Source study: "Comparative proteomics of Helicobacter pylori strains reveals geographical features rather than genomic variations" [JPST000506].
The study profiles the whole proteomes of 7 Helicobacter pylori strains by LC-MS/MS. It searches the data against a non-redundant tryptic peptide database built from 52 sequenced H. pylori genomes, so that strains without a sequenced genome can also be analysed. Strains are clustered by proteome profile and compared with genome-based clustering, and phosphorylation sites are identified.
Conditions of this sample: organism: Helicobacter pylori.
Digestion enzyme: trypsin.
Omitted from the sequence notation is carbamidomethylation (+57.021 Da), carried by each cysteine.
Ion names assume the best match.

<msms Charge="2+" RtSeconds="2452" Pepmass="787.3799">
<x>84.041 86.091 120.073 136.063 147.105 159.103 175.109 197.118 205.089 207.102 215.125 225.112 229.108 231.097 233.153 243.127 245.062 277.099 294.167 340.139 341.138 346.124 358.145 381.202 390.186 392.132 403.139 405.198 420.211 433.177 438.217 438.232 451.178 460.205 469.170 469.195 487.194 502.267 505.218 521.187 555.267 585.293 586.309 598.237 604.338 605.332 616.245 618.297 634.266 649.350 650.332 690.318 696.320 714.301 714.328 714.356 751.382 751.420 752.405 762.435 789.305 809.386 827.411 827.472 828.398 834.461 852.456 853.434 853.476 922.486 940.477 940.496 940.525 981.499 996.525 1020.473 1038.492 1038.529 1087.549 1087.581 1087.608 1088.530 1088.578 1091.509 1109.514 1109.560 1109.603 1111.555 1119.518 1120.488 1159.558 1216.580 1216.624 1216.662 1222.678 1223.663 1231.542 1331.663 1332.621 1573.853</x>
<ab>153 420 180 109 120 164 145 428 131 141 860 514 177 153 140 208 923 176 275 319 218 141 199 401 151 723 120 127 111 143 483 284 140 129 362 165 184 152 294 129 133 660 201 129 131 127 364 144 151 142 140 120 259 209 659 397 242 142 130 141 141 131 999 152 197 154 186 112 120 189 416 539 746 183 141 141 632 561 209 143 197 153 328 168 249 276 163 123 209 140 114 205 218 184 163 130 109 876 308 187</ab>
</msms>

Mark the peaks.
y4 at 438.232, y5 +F at 585.293, y6 +E at 714.356, y8 +LL at 940.525, y9 +F at 1087.581, y10 +E at 1216.624, y11 +D at 1331.663, b4 at 487.194, b5 +F at 634.266, y8-H2O at 922.486, b4-H2O at 469.195

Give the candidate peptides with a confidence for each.
ELDEFLLEFGSFK [high, 99%]

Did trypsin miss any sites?
The peptide contains none.

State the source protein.
Uncharacterized protein (ATCC43526_ICEHptfs3_13, A0A060CZL8, Helicobacter pylori), residues 85 to 97; number of other genes with the same peptide: 23.